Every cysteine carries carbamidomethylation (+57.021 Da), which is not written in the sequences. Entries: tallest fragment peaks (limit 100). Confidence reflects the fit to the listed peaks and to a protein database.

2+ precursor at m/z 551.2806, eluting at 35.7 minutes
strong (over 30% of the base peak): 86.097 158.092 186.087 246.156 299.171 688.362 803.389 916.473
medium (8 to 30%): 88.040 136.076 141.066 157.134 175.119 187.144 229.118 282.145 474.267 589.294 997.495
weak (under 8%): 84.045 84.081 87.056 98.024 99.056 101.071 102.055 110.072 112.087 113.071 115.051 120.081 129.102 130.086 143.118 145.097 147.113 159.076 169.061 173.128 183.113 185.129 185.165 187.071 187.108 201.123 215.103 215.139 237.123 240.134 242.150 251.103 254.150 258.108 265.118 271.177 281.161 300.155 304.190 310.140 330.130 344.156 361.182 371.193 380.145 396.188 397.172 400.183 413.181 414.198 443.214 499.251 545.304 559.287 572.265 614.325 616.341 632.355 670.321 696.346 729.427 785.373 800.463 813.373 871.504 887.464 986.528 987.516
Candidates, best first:
1. NAIDVDLDAR: near certain, 99%
Monoisotopic mass: 1100.5462 Da; Explained intensity: 79%; Cleavages seen: 9 of 9; Protein match: Aspartate--tRNA(Asp/Asn) ligase (aspS, Q0KEG8); Residues: 262-271; Measured neutral mass: 1100.547 Da; Residues the ladder does not order: none
Ions assigned:
- y7, 803.389
- imm(L/I), 86.097
- a2, 158.092
- b2, 186.087
- y2, 246.156
- y8, 916.473
- y6, 688.362
- b3, 299.171
- y5, 589.294
- y4, 474.267
- imm(D), 88.040
- y1, 175.119
- internal-AI-28, 157.134
- b3-17, 282.145
- internal-ID, 229.118
- b3-18, 281.161
- internal-AID, 300.155
- a1, 87.056
- b4, 414.198
- internal-ID-28, 201.123
- y3, 361.182
- internal-AI, 185.129
- b4-17, 397.172
- y9, 987.516
- internal-DVD, 330.130
- y7-18, 785.373
- internal-DV-28, 187.108
- internal-DV, 215.103
- b2-17, 169.061
- a3, 271.177
- internal-DA-28, 159.076
- y3-17, 344.156
- internal-IDVD, 443.214
- y5-17, 572.265
- internal-DA, 187.071
- imm(R-17), 112.087
- b4-18, 396.188

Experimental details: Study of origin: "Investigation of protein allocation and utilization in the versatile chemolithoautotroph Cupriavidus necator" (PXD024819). The sample was obtained from Cupriavidus necator H16. Sample conditions: strain: H16 (DSM 428); genome: GCA_000009285.2; material: whole cells; setting: chemostat steady state; medium: minimal medium, ammonium limitation (fructose carbon source); dilution rate: 0.20 per hour. The protease here was trypsin. Instrument: Q Exactive HF (fragmentation by HCD).